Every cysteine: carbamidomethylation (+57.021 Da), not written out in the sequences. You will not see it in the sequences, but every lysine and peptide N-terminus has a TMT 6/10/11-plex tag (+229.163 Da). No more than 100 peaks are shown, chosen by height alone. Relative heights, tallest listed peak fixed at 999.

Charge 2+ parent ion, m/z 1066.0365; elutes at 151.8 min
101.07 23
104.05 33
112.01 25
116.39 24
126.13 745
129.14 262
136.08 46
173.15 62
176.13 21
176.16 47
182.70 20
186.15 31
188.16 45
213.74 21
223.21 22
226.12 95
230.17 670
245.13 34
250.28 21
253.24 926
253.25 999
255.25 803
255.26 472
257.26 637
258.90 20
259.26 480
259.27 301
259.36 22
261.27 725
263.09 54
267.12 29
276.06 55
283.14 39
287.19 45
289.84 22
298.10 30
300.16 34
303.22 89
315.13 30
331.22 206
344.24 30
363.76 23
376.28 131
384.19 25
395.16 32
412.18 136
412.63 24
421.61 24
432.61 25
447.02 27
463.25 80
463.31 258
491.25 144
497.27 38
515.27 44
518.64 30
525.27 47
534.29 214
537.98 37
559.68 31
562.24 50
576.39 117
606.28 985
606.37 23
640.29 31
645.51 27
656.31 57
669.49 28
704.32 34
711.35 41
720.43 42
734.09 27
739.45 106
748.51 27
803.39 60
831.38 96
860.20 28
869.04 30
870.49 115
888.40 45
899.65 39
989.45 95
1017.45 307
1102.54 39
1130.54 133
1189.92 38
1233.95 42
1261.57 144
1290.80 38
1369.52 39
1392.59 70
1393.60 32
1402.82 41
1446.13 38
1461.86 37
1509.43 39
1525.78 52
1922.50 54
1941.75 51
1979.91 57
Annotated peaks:
y1+ +K 376.28
y2+ +S 463.31
y3+ +I 576.39
y4+ +Y 739.45
y5+ +M 870.49
b1+ +T 331.22
b2+ +C 491.25
b3+ +D 606.28
b5+ +PQ 831.38
b6+ +G 888.40
b7+ +E 1017.45
b8+ +L 1130.54
b9+ +M 1261.57
a1+ 303.22
a2+ 463.25
a5+ 803.39
a8+ 1102.54
int(PQG) 283.14
int(GEL) 300.16
int(QGE) 315.13
int(PQGE) 412.18
int(PQGEL) 525.27
int(PQGELM) 656.31
Q immonium 101.07
M immonium 104.05
Y immonium 136.08
whole tag 230.17
tag reporter 126.13
tag reporter 129.14
Proposed sequence: TCDPQGELMMYISK
Est. probability: 99%
Modifications: only the fixed ones; Calculated mass: 2130.0565 Da; Error: +0.9 ppm; Share of listed intensity explained: 40%; Source protein: Elongation factor 2 (MGAL_10B026869, A0A8B6EYD8); Residues: 371-384; Stretches of unproven order: P4-Q5

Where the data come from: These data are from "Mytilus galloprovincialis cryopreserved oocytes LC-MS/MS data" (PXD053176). Origin (species): Mytilus galloprovincialis. Sample conditions: material: oocytes; multiplexed conditions: seawater control, DMSO 1.5 M, ethylene glycol 1.5 M, each cryoprotectant with flash freezing or monitored slow freezing; fraction: 5. Protease used: trypsin. Instrument = LTQ Orbitrap Elite.